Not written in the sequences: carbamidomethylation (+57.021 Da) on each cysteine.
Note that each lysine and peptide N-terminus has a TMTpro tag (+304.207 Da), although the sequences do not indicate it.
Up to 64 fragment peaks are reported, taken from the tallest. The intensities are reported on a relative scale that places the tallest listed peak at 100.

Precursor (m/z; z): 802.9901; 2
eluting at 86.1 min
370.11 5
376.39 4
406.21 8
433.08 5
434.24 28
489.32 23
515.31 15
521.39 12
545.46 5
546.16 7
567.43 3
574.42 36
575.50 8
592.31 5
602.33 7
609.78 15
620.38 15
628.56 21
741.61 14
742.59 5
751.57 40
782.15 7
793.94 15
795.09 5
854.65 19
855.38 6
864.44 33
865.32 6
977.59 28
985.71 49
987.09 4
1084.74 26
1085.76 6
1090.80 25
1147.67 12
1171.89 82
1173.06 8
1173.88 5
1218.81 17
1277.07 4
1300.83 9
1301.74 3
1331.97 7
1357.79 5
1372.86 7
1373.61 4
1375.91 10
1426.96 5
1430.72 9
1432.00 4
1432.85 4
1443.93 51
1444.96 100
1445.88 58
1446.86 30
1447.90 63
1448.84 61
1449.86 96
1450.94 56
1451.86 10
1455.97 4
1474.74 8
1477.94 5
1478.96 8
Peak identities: 1171.89: y11, 985.71: y9, 751.57: b4, 864.44: b5, 434.24: b1, 977.59: b6, 1084.74: y10, 1090.80: b7, 628.56: y6, 854.65: y8, 1218.81: b9, 793.94: prec-H2O^2+, 620.38: b3, 515.31: y5, 741.61: y7, 521.39: b2, 1147.67: b8, 1430.72: b11, 406.21: a1, 1173.06: y11 isotope, 602.33: b3-H2O, 1331.97: b10, 865.32: b5 isotope, 1085.76: y10 isotope, 742.59: y7 isotope, 592.31: a3
Putative peptide: ESVMIIIGALVR (confident, 99%)
Modified residues: only the fixed ones | Calculated mass: 1603.9656 Da | Precursor error: +0.0 ppm | Cleavages seen: 11 of 11 | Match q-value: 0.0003 | Protein's organism: Mus musculus | Measured neutral mass: 1603.966 Da | Residues the ladder does not order: none

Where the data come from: This sample is of Mus musculus origin. A TMTpro 16-plex reference sample built from liver proteomes of eight genetically divergent mouse strains serves as a standard to measure reporter-ion interference, using peptides carrying strain-specific missense variants. The same mixed standard was injected in triplicate with three acquisition methods (high-resolution MS2, SPS-MS3, real-time-search MS3), each with and without FAIMS ion mobility. Recorded for this sample: material: liver; mixed channels: liver from 8 mouse strains (129S1/SvImJ, A/J, C57BL/6J, CAST/EiJ, NOD/ShiLtJ, NZO/HlLtJ, PWK/PhJ, WSB/EiJ). Protease for the digest: trypsin. Fragmentation: CID; instrument: Orbitrap Eclipse. Fragment masses are of low resolution, good to about 0.5 m/z.